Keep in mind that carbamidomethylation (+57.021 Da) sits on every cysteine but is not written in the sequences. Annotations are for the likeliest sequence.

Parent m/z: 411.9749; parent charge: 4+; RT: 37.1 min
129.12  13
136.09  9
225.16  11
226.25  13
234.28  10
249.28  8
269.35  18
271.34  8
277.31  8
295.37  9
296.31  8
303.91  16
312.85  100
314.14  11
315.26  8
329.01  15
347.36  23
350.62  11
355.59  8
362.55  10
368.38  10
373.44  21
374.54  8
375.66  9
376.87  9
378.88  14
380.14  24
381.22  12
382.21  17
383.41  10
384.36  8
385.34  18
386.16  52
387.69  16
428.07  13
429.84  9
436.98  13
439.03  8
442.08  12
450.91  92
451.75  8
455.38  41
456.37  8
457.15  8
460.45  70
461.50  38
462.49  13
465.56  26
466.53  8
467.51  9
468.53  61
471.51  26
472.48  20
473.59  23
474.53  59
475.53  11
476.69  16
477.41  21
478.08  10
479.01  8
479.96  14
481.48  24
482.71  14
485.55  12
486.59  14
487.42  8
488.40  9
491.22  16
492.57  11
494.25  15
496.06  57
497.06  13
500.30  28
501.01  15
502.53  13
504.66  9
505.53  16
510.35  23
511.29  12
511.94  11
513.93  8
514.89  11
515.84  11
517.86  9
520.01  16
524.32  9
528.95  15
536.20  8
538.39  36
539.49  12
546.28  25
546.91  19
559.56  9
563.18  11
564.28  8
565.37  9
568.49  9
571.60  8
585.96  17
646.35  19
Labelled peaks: 312.85 b5^2+ | 450.91 b7^2+ | 474.53 y12^3+ | 347.36 y3 | 373.44 y7^2+ | 646.35 y6 | 585.96 b10^2+ | 528.95 b9^2+ | 225.16 b2 | 234.28 y2 | 136.09 imm Y | 429.84 y8^2+
Shortlist:
1. SHRQDYLVGNKLSK (prob. 0.99)
Monoisotopic mass: 1643.8744 Da
Matched intensity: 22%
Bond coverage: 9 of 13
Taxon: Bos taurus
Precursor neutral mass: 1643.870 Da
Stretches of unproven order: S1-H2, R3-D5, S13-K14

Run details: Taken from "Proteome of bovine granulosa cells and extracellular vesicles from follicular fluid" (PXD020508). The origin of the sample is Bos taurus. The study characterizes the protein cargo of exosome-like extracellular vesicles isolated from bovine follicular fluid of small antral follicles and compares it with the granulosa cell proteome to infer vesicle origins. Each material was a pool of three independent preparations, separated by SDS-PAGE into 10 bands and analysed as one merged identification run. Sample details: material: granulosa cells; setting: small antral follicles 3-6 mm; extract: SDS-PAGE 10 bands, in-gel trypsin digest. The proteins had been digested by trypsin. Recorded on LTQ Orbitrap Velos. Fragment m/z values are accurate only to about 0.5.